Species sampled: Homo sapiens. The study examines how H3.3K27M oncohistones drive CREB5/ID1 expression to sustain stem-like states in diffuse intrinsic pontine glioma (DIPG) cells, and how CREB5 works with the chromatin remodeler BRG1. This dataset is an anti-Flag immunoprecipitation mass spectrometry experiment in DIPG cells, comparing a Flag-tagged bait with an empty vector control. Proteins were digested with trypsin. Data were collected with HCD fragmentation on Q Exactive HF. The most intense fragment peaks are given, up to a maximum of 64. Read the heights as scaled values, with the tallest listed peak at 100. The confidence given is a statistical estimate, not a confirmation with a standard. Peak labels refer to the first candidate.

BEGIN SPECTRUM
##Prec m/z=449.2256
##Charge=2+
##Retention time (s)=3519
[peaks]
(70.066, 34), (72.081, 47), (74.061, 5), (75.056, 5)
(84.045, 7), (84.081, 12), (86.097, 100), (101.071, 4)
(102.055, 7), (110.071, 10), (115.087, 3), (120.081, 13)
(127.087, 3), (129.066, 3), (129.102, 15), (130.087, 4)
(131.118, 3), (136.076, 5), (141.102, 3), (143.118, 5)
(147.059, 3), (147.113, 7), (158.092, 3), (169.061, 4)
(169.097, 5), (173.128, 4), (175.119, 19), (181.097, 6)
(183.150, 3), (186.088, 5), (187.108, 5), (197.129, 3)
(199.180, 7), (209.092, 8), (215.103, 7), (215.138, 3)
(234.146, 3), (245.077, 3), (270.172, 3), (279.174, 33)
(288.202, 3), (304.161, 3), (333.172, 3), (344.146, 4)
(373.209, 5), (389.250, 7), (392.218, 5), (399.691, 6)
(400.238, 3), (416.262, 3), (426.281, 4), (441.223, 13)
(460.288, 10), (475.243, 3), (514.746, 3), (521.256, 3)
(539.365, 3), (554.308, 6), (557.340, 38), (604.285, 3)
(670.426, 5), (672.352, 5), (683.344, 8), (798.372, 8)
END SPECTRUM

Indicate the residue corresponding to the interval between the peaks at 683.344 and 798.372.
Measured gap 115.028 versus residue mass 115.027: a match to aspartate (D).

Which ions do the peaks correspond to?
175.119 = y1; 554.308 = y5; 683.344 = y6; 798.372 = y7; 399.691 = y7 2+; 215.103 = b2; 344.146 = b3; 158.092 = y1-NH3; 333.172 = y6-H2O 2+; 187.108 = a2; 70.066 = imm P; 72.081 = imm V; 84.045 = imm E-H2O; 101.071 = imm Q; 102.055 = imm E

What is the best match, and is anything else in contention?
VDEGPQPR, 99%

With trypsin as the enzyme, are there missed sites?
No site was missed.